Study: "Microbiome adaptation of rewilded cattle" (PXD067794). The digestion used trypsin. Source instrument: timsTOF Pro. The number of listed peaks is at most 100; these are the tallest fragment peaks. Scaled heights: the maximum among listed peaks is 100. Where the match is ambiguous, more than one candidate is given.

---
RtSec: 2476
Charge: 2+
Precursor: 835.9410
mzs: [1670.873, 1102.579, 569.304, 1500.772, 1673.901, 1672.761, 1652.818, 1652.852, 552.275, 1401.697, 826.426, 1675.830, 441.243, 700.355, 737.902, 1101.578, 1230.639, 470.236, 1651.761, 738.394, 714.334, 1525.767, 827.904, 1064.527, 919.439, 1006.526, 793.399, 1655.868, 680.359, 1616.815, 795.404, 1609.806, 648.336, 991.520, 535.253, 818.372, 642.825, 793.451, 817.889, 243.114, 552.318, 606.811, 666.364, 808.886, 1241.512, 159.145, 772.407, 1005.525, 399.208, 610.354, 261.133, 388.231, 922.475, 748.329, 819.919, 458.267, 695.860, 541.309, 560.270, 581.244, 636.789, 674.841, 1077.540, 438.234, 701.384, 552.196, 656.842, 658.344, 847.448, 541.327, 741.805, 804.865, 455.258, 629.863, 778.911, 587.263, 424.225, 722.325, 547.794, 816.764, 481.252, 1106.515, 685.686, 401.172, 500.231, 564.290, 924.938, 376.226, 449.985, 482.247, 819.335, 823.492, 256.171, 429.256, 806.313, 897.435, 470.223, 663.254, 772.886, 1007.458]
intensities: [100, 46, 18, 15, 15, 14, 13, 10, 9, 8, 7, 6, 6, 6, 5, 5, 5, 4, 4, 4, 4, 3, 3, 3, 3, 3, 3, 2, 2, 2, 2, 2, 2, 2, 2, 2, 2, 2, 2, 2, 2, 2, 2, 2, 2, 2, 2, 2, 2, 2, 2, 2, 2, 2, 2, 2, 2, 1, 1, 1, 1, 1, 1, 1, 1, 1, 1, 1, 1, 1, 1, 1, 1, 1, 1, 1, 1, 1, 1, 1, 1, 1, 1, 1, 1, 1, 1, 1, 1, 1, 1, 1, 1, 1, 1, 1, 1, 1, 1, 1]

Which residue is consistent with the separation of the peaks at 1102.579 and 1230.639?
The residue mass of glutamine (Q) is 128.059, which matches the gap of 128.060.

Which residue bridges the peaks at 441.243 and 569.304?
It works out to 128.061, which fits glutamine (Q) (residue mass 128.059).

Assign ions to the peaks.
y5 at 680.359, y6 +I at 793.451, y8 +PD at 1005.525, y9 +P at 1102.579, y10 +Q at 1230.639, y12 +GN at 1401.697, y13 +V at 1500.772, b5 at 441.243, b6 +Q at 569.304, b7 +P at 666.364, b10 +PDI at 991.520, y10-H2O²⁺ at 606.811, b6-NH3 at 552.275, a6 at 541.309, precursor at 1670.873

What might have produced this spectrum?
VAVGNQPPDIEYQIK
Conf.: confident, 99%
Alternatives: -

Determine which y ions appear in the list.
y5, y6, y8, y9, y10, y12 and y13.

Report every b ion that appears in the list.
b5, b6, b7 and b10.